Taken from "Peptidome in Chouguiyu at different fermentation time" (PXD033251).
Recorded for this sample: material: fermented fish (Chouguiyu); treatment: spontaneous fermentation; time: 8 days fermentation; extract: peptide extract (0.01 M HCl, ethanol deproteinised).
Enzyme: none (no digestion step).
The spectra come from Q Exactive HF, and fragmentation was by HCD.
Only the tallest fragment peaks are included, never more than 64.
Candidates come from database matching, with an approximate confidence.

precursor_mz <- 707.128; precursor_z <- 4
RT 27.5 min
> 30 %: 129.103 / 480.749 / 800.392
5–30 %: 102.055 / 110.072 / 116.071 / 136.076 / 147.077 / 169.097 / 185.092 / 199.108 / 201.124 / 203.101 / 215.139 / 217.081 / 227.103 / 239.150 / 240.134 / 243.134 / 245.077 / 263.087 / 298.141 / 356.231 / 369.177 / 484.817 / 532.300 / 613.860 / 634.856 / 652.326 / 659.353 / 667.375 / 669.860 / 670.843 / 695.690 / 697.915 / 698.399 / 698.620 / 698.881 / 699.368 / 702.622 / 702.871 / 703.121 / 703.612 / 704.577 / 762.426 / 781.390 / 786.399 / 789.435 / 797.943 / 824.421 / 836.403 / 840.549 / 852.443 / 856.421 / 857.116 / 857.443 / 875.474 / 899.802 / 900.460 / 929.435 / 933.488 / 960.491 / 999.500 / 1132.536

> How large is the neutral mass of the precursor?
Subtract 1.00728 from the m/z and multiply the result by 4: 2824.483 Da.

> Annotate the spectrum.
y2 (263.087), y7 (960.491), y7(2+) (480.749), y9 (1132.536), y14(2+) (800.392), y16(2+) (929.435), y18(3+) (695.690), y20(3+) (781.390), y22(3+) (857.116), y23(3+) (899.802), b3 (356.231), b8(2+) (484.817), b10(2+) (613.860), b13(2+) (762.426), b14(2+) (797.943), b14(3+) (532.300), y2-18 (245.077), b2-18 (239.150), b2-17 (240.134), b14-17(2+) (789.435), prec-18(4+) (702.622), prec-17(4+) (702.871), int(PA) (169.097), int(EP-28) (199.108), int(IE-28) (215.139), int(EP) (227.103), int(IE) (243.134), int(EPA) (298.141), int(PAEA) (369.177), Imm-E (102.055), prec-17(4+) M+1 (703.121), y22(3+) M+1 (857.443)

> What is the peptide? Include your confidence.
KQVKKEVKEEPAEAVGDWRKNIED
Confidence: 99%

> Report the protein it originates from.
Troponin I (B9VJM2), residues 137 to 160.

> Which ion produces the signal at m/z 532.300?
You are looking at b14(3+) at m/z 532.300, which corresponds to the first 14 residues (KQVKKEVKEEPAEA), charge 3+.

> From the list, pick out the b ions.
b3, b8, b10, b13 and b14.

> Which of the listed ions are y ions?
y2, y7, y9, y14, y16, y18, y20, y22 and y23.